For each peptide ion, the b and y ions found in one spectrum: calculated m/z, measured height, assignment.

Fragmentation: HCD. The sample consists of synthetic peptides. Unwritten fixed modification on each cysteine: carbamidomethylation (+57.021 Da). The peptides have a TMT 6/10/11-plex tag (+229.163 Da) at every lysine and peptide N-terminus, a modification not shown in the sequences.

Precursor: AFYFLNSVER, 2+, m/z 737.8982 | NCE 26
175.119 = 100 y1
301.207 = 79 b1
304.162 = 5 y2
403.230 = 5 y3
448.276 = 49 b2
490.262 = 6 y4
604.305 = 7 y5
611.339 = 31 b3
717.389 = 24 y6
864.457 = 27 y7
871.492 = 31 b5
985.534 = 17 b6
1027.521 = 41 y8
1072.567 = 15 b7
1171.635 = 16 b8
1174.589 = 61 y9
1300.677 = 60 b9

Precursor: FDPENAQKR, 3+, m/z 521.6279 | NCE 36
175.119 = 14 y1
366.240 = 2 y4 2+
377.239 = 4 b1
423.261 = 11 y5 2+
492.266 = 57 b2
536.309 = 100 y7 2+
589.318 = 3 b3
593.823 = 3 y8 2+
694.882 = 6 b8 2+
718.361 = 8 b4
832.404 = 3 b5
845.515 = 1 y5
903.441 = 2 b6
1071.611 = 1 y7

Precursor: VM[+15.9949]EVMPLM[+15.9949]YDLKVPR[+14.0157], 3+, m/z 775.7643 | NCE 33
189.135 = 10 y1
286.187 = 18 y2
329.239 = 31 b1
385.256 = 7 y3
428.303 = 100 y5 2+
476.274 = 3 b2
485.816 = 6 y6 2+
567.348 = 9 y7 2+
605.317 = 5 b3
640.865 = 4 y8 2+
704.385 = 12 b4
742.514 = 5 y4
745.934 = 28 y10 2+
811.454 = 5 y11 2+
835.426 = 43 b5
855.598 = 6 y5
860.988 = 3 y12 2+
925.510 = 4 y13 2+
970.625 = 8 y6
971.019 = 6 b12 2+
999.027 = 8 y14 2+
1045.562 = 8 b7
1133.688 = 11 y7
1280.723 = 3 y8
1393.807 = 3 y9
1470.688 = 4 b10
1490.860 = 3 y10

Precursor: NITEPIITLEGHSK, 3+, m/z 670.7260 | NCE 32
300.687 = 25 y3 2+
329.198 = 18 y4 2+
344.213 = 7 b1
376.276 = 51 y1
393.719 = 11 y5 2+
450.261 = 13 y6 2+
457.297 = 8 b2
463.308 = 65 y2
500.785 = 18 y7 2+
557.327 = 12 y8 2+
558.345 = 9 b3
600.367 = 28 y3
657.388 = 68 y4
662.395 = 16 y10 2+
687.387 = 100 b4
774.435 = 7 b12 2+
784.440 = 12 b5
786.431 = 50 y5
817.951 = 8 b13 2+
897.524 = 71 b6
899.515 = 24 y6
1000.562 = 27 y7
1010.608 = 21 b7
1111.656 = 14 b8
1113.646 = 8 y8
1353.783 = 9 b10
1410.804 = 11 b11

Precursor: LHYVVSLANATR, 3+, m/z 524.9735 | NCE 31
175.119 = 5 y1
240.660 = 14 b2 2+
276.167 = 2 y2
322.192 = 100 b3 2+
323.188 = 5 y6 2+
343.254 = 7 b1
347.204 = 5 y3
371.726 = 73 b4 2+
416.238 = 1 y8 2+
421.260 = 27 b5 2+
461.247 = 25 y4
464.776 = 20 b6 2+
465.772 = 2 y9 2+
480.313 = 85 b2
521.318 = 1 b7 2+
532.284 = 56 y5
556.837 = 2 b8 2+
643.377 = 42 b3
645.368 = 26 y6
649.377 = 1 b10 2+
732.400 = 86 y7
742.445 = 22 b4
831.468 = 62 y8
841.513 = 3 b5
928.545 = 2 b6
930.537 = 9 y9